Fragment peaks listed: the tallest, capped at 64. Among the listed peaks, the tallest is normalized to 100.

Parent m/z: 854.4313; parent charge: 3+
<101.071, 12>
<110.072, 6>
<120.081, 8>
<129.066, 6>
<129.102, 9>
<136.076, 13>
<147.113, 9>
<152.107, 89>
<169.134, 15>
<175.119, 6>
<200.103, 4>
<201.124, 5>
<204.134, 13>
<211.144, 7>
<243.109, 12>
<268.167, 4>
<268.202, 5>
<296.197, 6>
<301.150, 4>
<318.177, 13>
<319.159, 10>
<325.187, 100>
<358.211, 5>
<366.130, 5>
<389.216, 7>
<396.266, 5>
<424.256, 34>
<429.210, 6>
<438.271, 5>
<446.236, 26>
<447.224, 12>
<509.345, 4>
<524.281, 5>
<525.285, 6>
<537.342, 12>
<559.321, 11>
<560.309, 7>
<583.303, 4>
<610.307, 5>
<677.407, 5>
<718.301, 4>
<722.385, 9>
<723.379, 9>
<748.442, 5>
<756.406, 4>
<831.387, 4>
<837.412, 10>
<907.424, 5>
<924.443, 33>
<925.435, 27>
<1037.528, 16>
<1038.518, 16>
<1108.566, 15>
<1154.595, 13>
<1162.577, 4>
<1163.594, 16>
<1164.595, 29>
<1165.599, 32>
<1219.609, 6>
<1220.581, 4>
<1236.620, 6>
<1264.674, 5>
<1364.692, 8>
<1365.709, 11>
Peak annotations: 101.071 is a2 | 129.066 is b2 | 129.102 is y1-H2O | 136.076 is imm(Y) | 147.113 is y1 | 200.103 is internal-AQ | 201.124 is internal-IS | 204.134 is y2 | 243.109 is internal-NGA | 268.167 is internal-AK(cr) | 268.202 is internal-K(cr)V-CO | 296.197 is internal-K(cr)V | 301.150 is y3-NH3 | 318.177 is y3 | 325.187 is b3 | 366.130 is internal-SDY | 389.216 is y4 | 424.256 is b4 | 429.210 is y5-NH3 | 446.236 is y5 | 509.345 is a5 | 537.342 is b5 | 559.321 is y6 | 610.307 is y12-NH3^2 | 722.385 is y7 | 748.442 is b8-H2O | 837.412 is y8 | 907.424 is y9-NH3 | 924.443 is y9 | 925.435 is y19-NH3^2 | 1037.528 is y10 | 1108.566 is y11 | 1219.609 is y12-NH3 | 1236.620 is y12 | 1364.692 is y14
Interpretation: GAK(cr)VIGTATSENGAQAISDYLGANGK (99%)
PTMs: crotonylation on K3 | Intensity explained: 57% | Cleavages seen: 17 of 25 | Protein match: 3-oxoacyl-[acyl-carrier-protein] reductase FabG (fabG, P0AEK2) | Position in protein: 29-54

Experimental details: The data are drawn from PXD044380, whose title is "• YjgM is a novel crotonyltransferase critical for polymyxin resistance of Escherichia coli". The sample originates from Escherichia coli. Recorded for this sample: material: whole-cell protein; genotype: wild type; extract: crotonyl-lysine peptide enrichment. The peptides come from proteins digested with trypsin. Acquisition details: instrument Q Exactive, fragmentation HCD.